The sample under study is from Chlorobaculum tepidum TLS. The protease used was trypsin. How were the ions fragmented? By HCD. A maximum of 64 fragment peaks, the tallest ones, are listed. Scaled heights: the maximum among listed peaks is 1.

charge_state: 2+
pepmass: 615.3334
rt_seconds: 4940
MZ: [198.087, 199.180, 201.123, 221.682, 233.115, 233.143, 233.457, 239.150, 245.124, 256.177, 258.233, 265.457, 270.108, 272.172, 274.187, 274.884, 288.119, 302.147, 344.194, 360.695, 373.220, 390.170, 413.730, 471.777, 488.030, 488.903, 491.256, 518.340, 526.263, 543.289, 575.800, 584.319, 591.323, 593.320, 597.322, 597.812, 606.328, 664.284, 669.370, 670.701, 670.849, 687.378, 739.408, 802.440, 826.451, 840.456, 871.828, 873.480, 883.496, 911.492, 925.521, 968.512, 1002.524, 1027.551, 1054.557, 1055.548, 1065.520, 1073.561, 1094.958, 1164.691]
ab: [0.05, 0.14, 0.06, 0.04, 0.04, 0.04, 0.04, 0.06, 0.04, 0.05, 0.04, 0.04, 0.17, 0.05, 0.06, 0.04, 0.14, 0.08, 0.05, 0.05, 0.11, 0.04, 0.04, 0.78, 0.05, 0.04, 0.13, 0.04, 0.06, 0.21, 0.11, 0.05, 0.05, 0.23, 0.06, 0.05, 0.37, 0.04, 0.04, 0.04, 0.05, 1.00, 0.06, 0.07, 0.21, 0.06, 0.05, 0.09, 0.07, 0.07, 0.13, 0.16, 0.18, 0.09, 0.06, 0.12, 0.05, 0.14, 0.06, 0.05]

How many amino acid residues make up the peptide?
Length: 12 residues.

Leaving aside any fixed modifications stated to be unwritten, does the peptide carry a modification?
No, nothing to report.

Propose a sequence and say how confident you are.
  GTEVRPVTAGSR, probability 0.99

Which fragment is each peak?
201.123 is internal VT | 245.124 is y2-NH3 | 256.177 is internal VR | 270.108 is b3-H2O | 288.119 is b3 | 302.147 is y3-NH3 | 344.194 is y7^2 | 413.730 is y8-NH3^2 | 471.777 is y9^2 | 491.256 is y5 | 526.263 is b5-NH3 | 543.289 is b5 | 606.328 is precursor-H2O^2 | 669.370 is y7-H2O | 687.378 is y7 | 739.408 is b7 | 826.451 is y8-NH3 | 840.456 is b8 | 883.496 is a9 | 911.492 is b9 | 925.521 is y9-NH3 | 968.512 is b10 | 1027.551 is a11 | 1054.557 is y10-NH3 | 1055.548 is b11

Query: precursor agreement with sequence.
The theoretical m/z is 615.3335, which gives an error of -0.1 ppm.

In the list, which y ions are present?
y5, y7 and y9.

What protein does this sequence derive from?
Tryptophan synthase beta chain (trpB-1, Q8KF11), residues 161 to 172.